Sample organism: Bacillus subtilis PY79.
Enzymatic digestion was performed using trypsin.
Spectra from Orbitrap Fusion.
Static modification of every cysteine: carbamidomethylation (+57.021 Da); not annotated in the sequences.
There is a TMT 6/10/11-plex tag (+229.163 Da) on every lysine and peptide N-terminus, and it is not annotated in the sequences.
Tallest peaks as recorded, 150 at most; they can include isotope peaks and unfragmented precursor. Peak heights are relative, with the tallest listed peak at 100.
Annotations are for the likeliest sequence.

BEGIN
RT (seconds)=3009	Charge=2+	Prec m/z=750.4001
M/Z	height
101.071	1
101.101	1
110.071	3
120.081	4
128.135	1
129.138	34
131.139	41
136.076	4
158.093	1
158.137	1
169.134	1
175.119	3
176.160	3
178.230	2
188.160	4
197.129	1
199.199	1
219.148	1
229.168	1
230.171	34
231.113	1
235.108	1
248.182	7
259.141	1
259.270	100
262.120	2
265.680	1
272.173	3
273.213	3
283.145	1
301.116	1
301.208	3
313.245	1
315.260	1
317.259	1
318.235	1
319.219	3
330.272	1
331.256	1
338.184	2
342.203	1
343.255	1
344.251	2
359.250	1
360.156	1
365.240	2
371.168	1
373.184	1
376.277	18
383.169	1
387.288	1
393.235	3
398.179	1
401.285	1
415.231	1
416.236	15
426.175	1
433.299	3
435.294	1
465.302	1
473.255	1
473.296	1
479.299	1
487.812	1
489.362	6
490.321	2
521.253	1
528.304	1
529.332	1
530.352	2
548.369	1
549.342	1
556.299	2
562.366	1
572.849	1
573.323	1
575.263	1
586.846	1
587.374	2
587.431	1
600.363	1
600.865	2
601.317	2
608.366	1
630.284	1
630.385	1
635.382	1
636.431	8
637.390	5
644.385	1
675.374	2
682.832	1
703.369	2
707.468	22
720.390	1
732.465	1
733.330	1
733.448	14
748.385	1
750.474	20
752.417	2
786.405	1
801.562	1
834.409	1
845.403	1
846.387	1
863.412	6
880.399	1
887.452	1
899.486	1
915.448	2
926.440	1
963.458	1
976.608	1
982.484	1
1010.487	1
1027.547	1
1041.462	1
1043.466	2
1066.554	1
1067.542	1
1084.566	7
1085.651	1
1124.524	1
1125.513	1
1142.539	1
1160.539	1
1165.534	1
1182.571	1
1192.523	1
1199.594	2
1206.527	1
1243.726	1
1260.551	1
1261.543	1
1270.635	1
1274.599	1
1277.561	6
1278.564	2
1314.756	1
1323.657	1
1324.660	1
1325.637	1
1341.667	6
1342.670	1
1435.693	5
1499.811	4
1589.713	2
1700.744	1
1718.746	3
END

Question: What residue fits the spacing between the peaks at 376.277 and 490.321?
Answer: The match is asparagine (N): gap 114.044, residue mass 114.043.

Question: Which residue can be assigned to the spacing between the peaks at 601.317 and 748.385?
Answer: The distance between the peaks is 147.068, which fits the residue mass of phenylalanine (F), 147.068.

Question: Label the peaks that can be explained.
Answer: 376.277: y1; 490.321: y2; 637.390: y3; 752.417: y4; 899.486: y5; 1027.547: y6; 1084.566: y7; 1199.594: y8; 301.208: b1; 416.236: b2; 473.255: b3; 601.317: b4; 748.385: b5; 863.412: b6; 1010.487: b7; 1124.524: b8; 359.250: y1-NH3; 473.296: y2-NH3; 1066.554: y7-H2O; 1067.542: y7-NH3; 1182.571: y8-NH3; 845.403: b6-H2O; 846.387: b6-NH3; 273.213: a1; 573.323: a4; 720.390: a5; 982.484: a7; 301.116: N[+0.9840]GQ internal; 101.071: immonium Q; 120.081: immonium F; 230.171: intact tag; 128.135: reporter ion; 129.138: reporter ion; 131.139: reporter ion

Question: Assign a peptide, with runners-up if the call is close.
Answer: AN[+0.9840]GQFDFNK
Posterior probability: 99%
Runners-up: none

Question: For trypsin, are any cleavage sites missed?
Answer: No missed cleavages.

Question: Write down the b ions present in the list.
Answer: b1, b2, b3, b4, b5, b6, b7 and b8.

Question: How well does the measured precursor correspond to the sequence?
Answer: The deviation from the calculated m/z of 750.3984 is +2.3 ppm.

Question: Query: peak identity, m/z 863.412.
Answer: Assignment for m/z 863.412: b6, i.e. the first 6 residues (ANGQFD), charge 1+.